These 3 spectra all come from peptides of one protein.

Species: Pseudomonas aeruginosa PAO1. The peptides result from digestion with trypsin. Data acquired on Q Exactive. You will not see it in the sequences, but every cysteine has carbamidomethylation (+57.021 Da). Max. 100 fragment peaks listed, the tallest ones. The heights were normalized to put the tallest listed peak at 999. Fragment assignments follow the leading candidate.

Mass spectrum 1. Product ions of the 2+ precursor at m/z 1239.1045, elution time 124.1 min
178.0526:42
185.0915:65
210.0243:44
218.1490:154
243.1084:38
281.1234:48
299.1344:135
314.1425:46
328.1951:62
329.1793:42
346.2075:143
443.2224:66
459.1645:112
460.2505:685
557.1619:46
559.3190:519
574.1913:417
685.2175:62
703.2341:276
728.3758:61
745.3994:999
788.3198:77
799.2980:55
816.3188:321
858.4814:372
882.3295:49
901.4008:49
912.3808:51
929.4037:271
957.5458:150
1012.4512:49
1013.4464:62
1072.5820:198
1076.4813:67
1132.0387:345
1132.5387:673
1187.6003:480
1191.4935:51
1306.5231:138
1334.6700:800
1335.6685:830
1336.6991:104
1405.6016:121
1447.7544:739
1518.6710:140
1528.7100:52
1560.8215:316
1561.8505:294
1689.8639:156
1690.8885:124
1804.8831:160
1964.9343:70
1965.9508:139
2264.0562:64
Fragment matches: 218.1490 [y2 +AK], 346.2075 [y3 +Q], 460.2505 [y4 +N], 559.3190 [y5 +V], 745.3994 [y6 +W], 858.4814 [y7 +I], 957.5458 [y8 +V], 1072.5820 [y9 +D], 1187.6003 [y10 +D], 1334.6700 [y11 +F], 1447.7544 [y12 +L], 1689.8639 [y14 +EL], 1964.9343 [y16 +CD], 1132.0387 [y19(2+) +PSN], 788.3198 [b7], 328.1951 [y3-H2O], 329.1793 [y3-NH3], 443.2224 [y4-NH3], 728.3758 [y6-NH3], 185.0915 [internal PS], 243.1084 [internal NQ], 281.1234 [internal PSN-H2O], 299.1344 [internal PSN], 314.1425 [internal NQA], 459.1645 [internal PSNC], 574.1913 [internal PSNCD], 703.2341 [internal PSNCDE], 1132.5387 [y19(2+) iso1], 1335.6685 [y11 iso1], 1965.9508 [y16 iso1]
Peptide: LTPSNCDELLFDDVIWVNQAK, 0.99

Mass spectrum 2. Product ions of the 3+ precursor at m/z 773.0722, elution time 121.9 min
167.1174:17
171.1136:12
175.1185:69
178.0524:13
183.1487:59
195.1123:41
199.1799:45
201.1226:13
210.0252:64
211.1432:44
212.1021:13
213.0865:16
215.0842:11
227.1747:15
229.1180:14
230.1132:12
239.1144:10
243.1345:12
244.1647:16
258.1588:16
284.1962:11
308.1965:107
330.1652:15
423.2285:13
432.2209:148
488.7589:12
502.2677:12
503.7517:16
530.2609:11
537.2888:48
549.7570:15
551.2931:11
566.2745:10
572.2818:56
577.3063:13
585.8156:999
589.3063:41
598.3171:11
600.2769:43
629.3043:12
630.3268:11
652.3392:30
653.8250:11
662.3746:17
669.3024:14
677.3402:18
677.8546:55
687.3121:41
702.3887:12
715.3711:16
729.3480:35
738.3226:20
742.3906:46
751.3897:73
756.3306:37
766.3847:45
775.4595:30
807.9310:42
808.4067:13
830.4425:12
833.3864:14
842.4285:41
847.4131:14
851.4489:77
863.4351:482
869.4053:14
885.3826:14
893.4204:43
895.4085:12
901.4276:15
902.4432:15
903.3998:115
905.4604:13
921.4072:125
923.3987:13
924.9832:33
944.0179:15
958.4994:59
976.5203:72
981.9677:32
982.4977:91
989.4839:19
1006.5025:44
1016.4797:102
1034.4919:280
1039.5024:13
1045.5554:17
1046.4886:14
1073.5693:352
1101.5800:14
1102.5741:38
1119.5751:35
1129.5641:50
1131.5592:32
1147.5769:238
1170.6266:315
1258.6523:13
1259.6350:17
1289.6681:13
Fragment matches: 175.1185 [y1 +R], 551.2931 [y4 +QFT], 652.3392 [y5 +T], 766.3847 [y6 +N], 863.4351 [y7 +P], 432.2209 [y7(2+)], 976.5203 [y8 +L], 488.7589 [y8(2+)], 1073.5693 [y9 +P], 537.2888 [y9(2+)], 1170.6266 [y10 +P], 585.8156 [y10(2+)], 600.2769 [b5], 687.3121 [b6 +S], 921.4072 [b8 +SF], 1034.4919 [b9 +L], 1147.5769 [b10 +L], 258.1588 [y2-H2O], 958.4994 [y8-H2O], 577.3063 [y10-NH3(2+)], 669.3024 [b6-H2O], 756.3306 [b7-H2O], 903.3998 [b8-H2O], 1016.4797 [b9-H2O], 1129.5641 [b10-H2O], 572.2818 [a5], 1006.5025 [a9], 1119.5751 [a10], 167.1174 [internal PP-CO], 171.1136 [internal LG], 183.1487 [internal LP-CO], 195.1123 [internal PP], 199.1799 [internal LL-CO], 211.1432 [internal LP], 212.1021 [internal PN], 227.1747 [internal LL], 230.1132 [internal TQ], 308.1965 [internal LPP]
Peptide: EYLGHSSFLLPPLPNTQFTR, 0.99

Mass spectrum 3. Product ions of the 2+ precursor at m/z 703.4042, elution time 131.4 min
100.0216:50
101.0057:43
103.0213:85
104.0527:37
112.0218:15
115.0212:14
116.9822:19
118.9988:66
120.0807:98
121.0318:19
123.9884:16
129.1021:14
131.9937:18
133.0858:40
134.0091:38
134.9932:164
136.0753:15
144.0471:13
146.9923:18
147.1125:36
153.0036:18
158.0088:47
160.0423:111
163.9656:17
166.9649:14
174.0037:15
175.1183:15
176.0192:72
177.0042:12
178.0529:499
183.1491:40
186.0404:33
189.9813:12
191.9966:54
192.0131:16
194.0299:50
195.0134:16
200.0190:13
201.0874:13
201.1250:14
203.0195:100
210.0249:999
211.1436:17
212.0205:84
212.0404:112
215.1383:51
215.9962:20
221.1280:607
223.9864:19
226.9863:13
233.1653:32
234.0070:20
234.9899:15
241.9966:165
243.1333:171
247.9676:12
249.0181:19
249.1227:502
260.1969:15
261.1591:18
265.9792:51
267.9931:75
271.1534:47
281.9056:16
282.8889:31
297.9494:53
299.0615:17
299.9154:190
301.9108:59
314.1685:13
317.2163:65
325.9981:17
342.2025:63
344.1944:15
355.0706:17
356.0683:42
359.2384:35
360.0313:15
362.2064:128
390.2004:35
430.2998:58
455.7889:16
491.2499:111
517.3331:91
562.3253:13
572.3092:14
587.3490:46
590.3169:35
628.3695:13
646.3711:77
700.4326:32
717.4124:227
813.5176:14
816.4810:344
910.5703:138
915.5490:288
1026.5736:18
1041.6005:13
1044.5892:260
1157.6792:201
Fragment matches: 147.1125 [y1 +K], 260.1969 [y2 +L], 317.2163 [y3 +G], 430.2998 [y4 +L], 517.3331 [y5 +S], 646.3711 [y6 +E], 717.4124 [y7 +A], 816.4810 [y8 +V], 915.5490 [y9 +V], 1044.5892 [y10 +E], 1157.6792 [y11 +L], 249.1227 [b2 +TF], 362.2064 [b3 +L], 491.2499 [b4 +E], 590.3169 [b5 +V], 129.1021 [y1-H2O], 628.3695 [y6-H2O], 1026.5736 [y10-H2O], 344.1944 [b3-H2O], 572.3092 [b5-H2O], 221.1280 [a2], 562.3253 [a5], 201.0874 [internal AE], 201.1250 [internal SL], 215.1383 [internal LE-CO], 233.1653 [internal FL-CO], 243.1333 [internal LE], 261.1591 [internal FL], 342.2025 [internal LEV], 390.2004 [internal FLE], 120.0807 [immonium F]
Peptide: TFLEVVAESLGLK, 0.99

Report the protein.
Arginine deiminase (arcA, P13981).

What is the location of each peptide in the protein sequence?
LTPSNCDELLFDDVIWVNQAK (32-52), EYLGHSSFLLPPLPNTQFTR (146-165), TFLEVVAESLGLK (324-336).

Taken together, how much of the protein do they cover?
The peptides cover 54 of the 418 residues, i.e. 13%.